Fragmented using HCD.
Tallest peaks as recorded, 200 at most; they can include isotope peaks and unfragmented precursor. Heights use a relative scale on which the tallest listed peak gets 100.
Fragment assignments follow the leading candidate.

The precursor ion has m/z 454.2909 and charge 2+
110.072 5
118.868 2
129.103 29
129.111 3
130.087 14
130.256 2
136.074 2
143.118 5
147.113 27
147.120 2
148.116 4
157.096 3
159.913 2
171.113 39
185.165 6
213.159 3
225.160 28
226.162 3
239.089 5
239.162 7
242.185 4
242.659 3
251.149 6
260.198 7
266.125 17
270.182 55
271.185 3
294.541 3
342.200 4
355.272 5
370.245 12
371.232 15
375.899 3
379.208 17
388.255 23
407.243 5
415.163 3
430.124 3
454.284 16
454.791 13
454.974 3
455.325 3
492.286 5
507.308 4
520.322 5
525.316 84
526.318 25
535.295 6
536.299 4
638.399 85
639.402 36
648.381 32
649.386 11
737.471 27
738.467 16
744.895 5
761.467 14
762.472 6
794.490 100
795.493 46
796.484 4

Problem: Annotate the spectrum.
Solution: 147.11 is y1+ +K, 260.20 is y2+ +L, 388.26 is y3+ +Q, 525.32 is y4+ +H, 638.40 is y5+ +L, 737.47 is y6+ +V, 794.49 is y7+ +G, 171.11 is b2+ +IG, 270.18 is b3+ +V, 520.32 is b5+ +LH, 648.38 is b6+ +Q, 761.47 is b7+ +L, 129.10 is y1-H2O+, 130.09 is y1-NH3+, 370.25 is y3-H2O+, 371.23 is y3-NH3+, 507.31 is y4-H2O+, 143.12 is a2+, 242.19 is a3+, 157.10 is int. GV, 185.17 is int. VL-CO, 213.16 is int. VL, 251.15 is int. LH, 266.13 is int. HQ, 379.21 is int. LHQ, 407.24 is int. GVLH, 110.07 is immonium H, 148.12 is y1+ isotope, 271.19 is b3+ isotope, 526.32 is y4+ isotope, 639.40 is y5+ isotope, 649.39 is b6+ isotope, 762.47 is b7+ isotope, 795.49 is y7+ isotope

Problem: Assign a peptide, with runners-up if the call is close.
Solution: {"IGVLHQLK": 0.99}

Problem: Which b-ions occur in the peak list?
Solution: b2, b3, b5, b6 and b7.